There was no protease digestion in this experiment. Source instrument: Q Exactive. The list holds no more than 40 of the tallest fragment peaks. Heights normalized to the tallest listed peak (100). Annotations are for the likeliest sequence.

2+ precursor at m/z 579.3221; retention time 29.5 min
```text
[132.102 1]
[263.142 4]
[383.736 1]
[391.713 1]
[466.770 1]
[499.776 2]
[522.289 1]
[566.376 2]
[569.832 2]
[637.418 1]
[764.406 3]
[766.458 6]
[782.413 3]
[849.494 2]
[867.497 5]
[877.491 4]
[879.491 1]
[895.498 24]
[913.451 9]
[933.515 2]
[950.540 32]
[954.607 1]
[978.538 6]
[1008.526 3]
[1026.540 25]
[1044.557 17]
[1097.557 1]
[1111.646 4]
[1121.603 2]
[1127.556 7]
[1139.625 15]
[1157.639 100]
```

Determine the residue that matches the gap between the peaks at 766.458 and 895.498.
The spacing comes out at 129.040. That corresponds to glutamate (E), residue mass 129.043.

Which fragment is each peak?
y1 (132.102) | y2 (263.142) | y9 (1044.557) | b5 (566.376) | b6 (637.418) | b7 (766.458) | b7++ (383.736) | b8 (895.498) | b9 (1026.540) | b8-H2O (877.491) | b9-H2O (1008.526) | parent (1157.639)

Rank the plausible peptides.
IPRAKAEEML
Confidence: almost certain

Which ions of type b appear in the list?
b5, b6, b7, b8 and b9.

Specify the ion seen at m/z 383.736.
The ion observed at m/z 383.736 is b7++. It represents the first 7 residues (IPRAKAE), charge 2+.

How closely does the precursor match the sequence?
Referenced to the computed m/z of 579.3210, the error is +1.9 ppm.

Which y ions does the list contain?
y1, y2 and y9.